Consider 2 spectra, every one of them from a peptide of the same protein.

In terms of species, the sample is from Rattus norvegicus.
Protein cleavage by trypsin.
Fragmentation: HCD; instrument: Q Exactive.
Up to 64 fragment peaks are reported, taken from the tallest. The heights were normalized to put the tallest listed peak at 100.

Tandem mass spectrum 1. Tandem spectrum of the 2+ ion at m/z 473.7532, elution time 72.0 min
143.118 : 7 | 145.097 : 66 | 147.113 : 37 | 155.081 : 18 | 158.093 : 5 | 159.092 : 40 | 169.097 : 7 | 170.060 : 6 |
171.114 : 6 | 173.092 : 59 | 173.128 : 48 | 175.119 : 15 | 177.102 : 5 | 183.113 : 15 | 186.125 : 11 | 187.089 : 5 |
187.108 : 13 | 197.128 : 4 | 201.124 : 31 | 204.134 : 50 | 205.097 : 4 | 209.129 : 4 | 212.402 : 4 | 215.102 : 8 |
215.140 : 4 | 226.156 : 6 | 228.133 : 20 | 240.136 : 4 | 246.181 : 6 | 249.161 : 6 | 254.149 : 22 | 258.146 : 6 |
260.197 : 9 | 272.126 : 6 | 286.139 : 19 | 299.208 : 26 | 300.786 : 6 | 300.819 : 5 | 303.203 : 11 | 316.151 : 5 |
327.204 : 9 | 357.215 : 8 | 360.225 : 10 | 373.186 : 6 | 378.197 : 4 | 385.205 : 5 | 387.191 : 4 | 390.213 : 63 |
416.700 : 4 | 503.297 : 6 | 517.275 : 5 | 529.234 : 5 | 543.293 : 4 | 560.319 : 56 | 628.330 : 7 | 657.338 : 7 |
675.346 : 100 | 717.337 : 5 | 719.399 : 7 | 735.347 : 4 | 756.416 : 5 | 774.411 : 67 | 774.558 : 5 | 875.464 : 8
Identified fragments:
y1 147.113
y2 204.134
y3 390.213
y4 503.297
y5 560.319
y6 675.346
y7 774.411
y8 875.464
b2 173.092
b4 387.191
y2-H2O 186.125
y2-NH3 187.108
y3-NH3 373.186
y5-NH3 543.293
y6-H2O 657.338
b2-H2O 155.081
b3-H2O 254.149
a2 145.097
internal-GL-CO 143.118
internal-GL 171.114
internal-TV-CO 173.128
internal-TV-H2O 183.113
internal-TV 201.124
internal-VS[+27.9949] 215.102
internal-VS[+27.9949]G 272.126
internal-S[+27.9949]GL 286.139
internal-TVS[+27.9949] 316.151
internal-VS[+27.9949]GL 385.205
imm. W 159.092
First choice: ATVS[+27.9949]GLWGK [90%]

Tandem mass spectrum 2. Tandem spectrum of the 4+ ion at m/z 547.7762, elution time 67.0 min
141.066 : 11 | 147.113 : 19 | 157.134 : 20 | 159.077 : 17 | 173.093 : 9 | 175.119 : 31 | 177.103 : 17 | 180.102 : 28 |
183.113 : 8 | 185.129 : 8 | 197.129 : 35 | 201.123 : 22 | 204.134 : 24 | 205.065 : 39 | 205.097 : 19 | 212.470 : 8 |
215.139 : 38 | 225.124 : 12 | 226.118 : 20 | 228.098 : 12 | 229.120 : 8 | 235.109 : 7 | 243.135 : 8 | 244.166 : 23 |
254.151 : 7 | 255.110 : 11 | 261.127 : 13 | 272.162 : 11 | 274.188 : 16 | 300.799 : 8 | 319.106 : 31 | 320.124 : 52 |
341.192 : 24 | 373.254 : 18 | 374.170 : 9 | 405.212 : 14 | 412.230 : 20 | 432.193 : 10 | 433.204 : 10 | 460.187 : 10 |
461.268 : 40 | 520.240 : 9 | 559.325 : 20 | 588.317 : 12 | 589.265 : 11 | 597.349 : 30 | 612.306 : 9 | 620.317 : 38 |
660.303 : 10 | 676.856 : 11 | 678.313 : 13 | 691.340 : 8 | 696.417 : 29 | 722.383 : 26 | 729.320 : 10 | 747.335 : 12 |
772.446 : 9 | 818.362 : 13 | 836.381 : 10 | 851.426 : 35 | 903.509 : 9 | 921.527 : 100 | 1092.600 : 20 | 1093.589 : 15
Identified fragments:
y1 147.113
y2 204.134
y3 341.192
y4 412.230
y5 597.349
y6 696.417
y8 921.527
y8^2+ 461.268
y10 1092.600
y11^2+ 620.317
y12^2+ 676.856
b2 205.097
b3 320.124
b4 433.204
b5 520.240
b7 678.313
b9 836.381
y11-CH4SO^2+ 588.317
b6-H2O 589.265
b7-H2O 660.303
b8-H2O 747.335
b9-H2O 818.362
a2 177.103
a4 405.212
internal-SA-H2O 141.066
internal-AI-CO 157.134
internal-SA 159.077
internal-LS-H2O 183.113
internal-AI 185.129
internal-LS 201.123
internal-M[+15.9949]G 205.065
internal-PQ 226.118
internal-DL 229.120
internal-SAI-H2O 254.151
internal-IM[+15.9949] 261.127
internal-SAI 272.162
internal-M[+15.9949]GN 319.106
internal-IM[+15.9949]GN 432.193
First choice: FGDLSSASAIM[+15.9949]GNPQVK[+57.0215]AHGK [90%]

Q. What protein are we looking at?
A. Hemoglobin subunit beta-2 (P11517).

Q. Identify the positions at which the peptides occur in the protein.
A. ATVSGLWGK (10-18), FGDLSSASAIMGNPQVKAHGK (46-66).

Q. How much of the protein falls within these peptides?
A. The coverage comes to 30 of 147 residues, or 20%.